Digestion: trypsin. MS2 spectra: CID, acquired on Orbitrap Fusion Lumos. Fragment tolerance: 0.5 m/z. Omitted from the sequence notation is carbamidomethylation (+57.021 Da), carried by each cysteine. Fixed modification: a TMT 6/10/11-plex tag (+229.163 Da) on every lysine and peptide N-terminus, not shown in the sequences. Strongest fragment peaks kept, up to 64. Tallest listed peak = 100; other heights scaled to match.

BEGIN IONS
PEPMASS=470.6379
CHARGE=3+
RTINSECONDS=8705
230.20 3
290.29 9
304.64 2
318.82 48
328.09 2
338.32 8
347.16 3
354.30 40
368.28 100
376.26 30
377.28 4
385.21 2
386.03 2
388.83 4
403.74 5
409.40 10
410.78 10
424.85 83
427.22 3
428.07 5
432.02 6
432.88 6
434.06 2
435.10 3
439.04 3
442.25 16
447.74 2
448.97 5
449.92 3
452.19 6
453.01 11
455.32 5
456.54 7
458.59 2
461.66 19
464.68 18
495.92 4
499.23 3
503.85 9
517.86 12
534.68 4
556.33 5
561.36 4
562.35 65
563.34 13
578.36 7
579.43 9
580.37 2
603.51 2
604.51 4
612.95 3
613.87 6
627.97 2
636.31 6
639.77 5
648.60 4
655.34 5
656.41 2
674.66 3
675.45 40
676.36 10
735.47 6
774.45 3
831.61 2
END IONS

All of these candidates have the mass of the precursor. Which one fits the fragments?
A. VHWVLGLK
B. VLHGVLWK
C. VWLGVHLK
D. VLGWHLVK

B (VLHGVLWK). b and y ions that find a matching peak: 4 for A, 15 for B, 4 for C and 5 for D.

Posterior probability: 99%
Assignments: 376.26 [y1], 562.35 [y2], 675.45 [y3], 338.32 [y3(2+)], 774.45 [y4], 831.61 [y5], 442.25 [b2], 579.43 [b3], 290.29 [b3(2+)], 636.31 [b4], 318.82 [b4(2+)], 735.47 [b5], 368.28 [b5(2+)], 424.85 [b6(2+)], 517.86 [b7(2+)], 561.36 [b3-18], 464.68 [p-18(3+)], 377.28 [y1 iso1], 563.34 [y2 iso1], 580.37 [b3 iso1], 676.36 [y3 iso1]